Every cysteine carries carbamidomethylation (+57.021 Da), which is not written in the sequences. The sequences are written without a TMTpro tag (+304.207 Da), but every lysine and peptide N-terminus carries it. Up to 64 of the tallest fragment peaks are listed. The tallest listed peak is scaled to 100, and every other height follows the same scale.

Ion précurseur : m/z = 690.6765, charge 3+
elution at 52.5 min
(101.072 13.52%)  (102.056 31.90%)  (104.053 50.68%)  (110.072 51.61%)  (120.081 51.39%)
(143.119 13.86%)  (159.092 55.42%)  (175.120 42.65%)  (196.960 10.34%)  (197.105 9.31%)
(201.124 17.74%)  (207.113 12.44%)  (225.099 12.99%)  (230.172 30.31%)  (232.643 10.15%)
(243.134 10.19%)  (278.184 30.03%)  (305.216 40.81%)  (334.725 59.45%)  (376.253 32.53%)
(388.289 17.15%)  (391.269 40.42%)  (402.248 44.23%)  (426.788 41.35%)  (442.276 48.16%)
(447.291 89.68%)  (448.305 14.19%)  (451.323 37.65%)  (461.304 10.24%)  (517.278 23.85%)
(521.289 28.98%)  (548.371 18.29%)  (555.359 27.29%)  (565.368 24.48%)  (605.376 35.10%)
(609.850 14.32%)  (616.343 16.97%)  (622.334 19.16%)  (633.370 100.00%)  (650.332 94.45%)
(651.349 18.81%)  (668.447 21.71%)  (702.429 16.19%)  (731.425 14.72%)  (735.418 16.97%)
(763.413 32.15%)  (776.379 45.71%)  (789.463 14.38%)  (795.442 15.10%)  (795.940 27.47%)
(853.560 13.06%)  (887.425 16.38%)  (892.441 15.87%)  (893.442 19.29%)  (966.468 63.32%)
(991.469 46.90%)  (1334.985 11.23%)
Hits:
1. AAWMSDISQCVDNIR (confidence 0.99)
Mods: only the fixed ones
Formula: C81[13C]7H141N23[15N]2O28S2
Mass error: +4.0 ppm
Matched intensity: 40%
Bonds covered: 10 of 14
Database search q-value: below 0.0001
Protein match: Ras-specific guanine nucleotide-releasing factor 2 (Rasgrf2, P70392)
Protein positions: 577-591
Precursor neutral mass: 2069.008 Da
Marked peaks:
175.12 → y(1)
402.25 → y(3)
517.28 → y(4)
616.34 → y(5)
776.38 → y(6)
991.47 → y(8)
376.25 → b(1)
447.29 → b(2)
633.37 → b(3)
966.47 → b(6)
605.38 → a(3)
101.07 → imm(Q)
104.05 → imm(M)
159.09 → imm(W)
305.22 → intact tag

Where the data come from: Material from Mus musculus was analysed. The sample: material: medial prefrontal cortex. The proteins were cleaved with trypsin. The peptides were measured on Orbitrap Fusion Lumos.